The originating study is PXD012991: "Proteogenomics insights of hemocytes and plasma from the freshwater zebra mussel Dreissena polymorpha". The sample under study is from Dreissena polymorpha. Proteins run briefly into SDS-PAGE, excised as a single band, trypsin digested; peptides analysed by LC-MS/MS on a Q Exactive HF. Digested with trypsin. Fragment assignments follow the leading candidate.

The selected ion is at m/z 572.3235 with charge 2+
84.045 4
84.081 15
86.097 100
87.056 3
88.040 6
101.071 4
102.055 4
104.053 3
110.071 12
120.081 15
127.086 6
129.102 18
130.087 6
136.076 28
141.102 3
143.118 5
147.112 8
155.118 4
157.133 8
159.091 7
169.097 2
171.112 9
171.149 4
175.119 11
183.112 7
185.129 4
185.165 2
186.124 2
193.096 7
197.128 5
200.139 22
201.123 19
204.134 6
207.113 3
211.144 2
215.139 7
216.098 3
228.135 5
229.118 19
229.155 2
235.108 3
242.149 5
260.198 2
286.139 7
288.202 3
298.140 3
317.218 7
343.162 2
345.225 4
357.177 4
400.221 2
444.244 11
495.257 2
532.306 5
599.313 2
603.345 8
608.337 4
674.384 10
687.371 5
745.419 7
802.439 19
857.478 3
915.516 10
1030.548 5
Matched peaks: [(147.112, "y1"), (204.134, "y2"), (317.218, "y3"), (532.306, "y5"), (603.345, "y6"), (674.384, "y7"), (745.419, "y8"), (802.439, "y9"), (915.516, "y10"), (1030.548, "y11"), (229.118, "b2"), (129.102, "y1-H2O"), (130.087, "y1-NH3"), (186.124, "y2-H2O"), (201.123, "a2"), (143.118, "internal LG-CO"), (171.112, "internal LG"), (216.098, "internal SQ"), (242.149, "internal QL"), (286.139, "internal DLG"), (357.177, "internal DLGA"), (400.221, "internal ASQL"), (84.045, "immonium Q-NH3"), (84.081, "immonium K-NH3"), (86.097, "immonium L/I"), (88.040, "immonium D"), (101.071, "immonium Q")]
Proposed peptides:
- IDLGAAASQLGK (high)
Modifications: none
Chemical formula: C49H86N14O17
Calculated mass: 1142.6295 Da
Precursor mass error: +2.5 ppm
Matched intensity: 59%
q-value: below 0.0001
Protein's organism: Dreissena polymorpha
Precursor neutral mass: 1142.632 Da
Order not shown by the fragments: S8-Q9